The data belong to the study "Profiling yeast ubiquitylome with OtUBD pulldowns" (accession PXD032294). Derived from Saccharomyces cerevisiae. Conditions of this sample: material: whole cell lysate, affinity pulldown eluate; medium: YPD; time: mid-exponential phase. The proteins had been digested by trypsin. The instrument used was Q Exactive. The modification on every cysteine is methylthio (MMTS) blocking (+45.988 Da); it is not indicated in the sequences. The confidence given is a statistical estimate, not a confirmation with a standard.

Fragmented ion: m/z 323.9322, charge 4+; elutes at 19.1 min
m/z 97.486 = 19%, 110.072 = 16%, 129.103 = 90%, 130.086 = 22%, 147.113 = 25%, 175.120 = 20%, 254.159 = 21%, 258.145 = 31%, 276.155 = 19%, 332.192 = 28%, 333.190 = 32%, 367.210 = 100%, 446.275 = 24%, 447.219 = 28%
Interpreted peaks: y1 (147.113), y3 (332.192), y4 (447.219), b2 (254.159), b6++ (367.210), y1-H2O (129.103), y1-NH3 (130.086), y2-NH3 (258.145), immonium H (110.072)
Suggested sequence: RPVKHDIDGQK
Probability correct: 0.99
PTMs: none
Elemental formula: C55H93N19O17
Matched intensity: 76%
Source protein: ATP-dependent clpX-like chaperone, mitochondrial (MCX1, P38323)
Protein positions: 246-256
Organism: Saccharomyces cerevisiae
Order not fixed by the main ion series: R1-P2, V3-D6, G9-Q10